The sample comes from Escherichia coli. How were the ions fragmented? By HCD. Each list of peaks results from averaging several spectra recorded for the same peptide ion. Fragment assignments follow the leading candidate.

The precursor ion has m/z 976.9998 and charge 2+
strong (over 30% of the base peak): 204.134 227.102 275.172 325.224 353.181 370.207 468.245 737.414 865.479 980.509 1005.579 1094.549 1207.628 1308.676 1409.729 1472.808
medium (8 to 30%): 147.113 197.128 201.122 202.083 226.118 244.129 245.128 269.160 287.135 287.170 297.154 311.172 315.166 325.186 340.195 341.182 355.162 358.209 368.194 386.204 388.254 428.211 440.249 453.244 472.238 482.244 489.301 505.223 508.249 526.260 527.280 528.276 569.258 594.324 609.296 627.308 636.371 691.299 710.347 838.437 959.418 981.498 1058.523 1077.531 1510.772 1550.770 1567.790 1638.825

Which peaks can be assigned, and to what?
147.113 = y1; 201.122 = internal SL; 202.083 = b3; 204.134 = y2; 275.172 = y3; 287.170 = a4; 297.154 = b4-H2O; 315.166 = b4; 358.209 = a5; 368.194 = b5-H2O; 386.204 = b5; 388.254 = y4; 482.244 = y10-NH3^2; 489.301 = y5; 526.260 = b7-H2O; 627.308 = b8-H2O; 636.371 = y6; 737.414 = y7; 865.479 = y9; 980.509 = y10; 981.498 = y10 isotope; 1077.531 = y11-NH3; 1094.549 = y11; 1207.628 = y12; 1308.676 = y13; 1409.729 = y14; 1510.772 = y15; 1550.770 = y16-NH3; 1567.790 = y16; 1638.825 = y17

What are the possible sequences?
GGSLAGTTTLNN[Deamidated]GATFTLAGK
Posterior probability: 99%

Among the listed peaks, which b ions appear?
b3, b4 and b5.

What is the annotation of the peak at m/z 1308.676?
The peak at m/z 1308.676 belongs to y13, i.e. the last 13 residues (TLNNGATFTLAGK), charge 1+.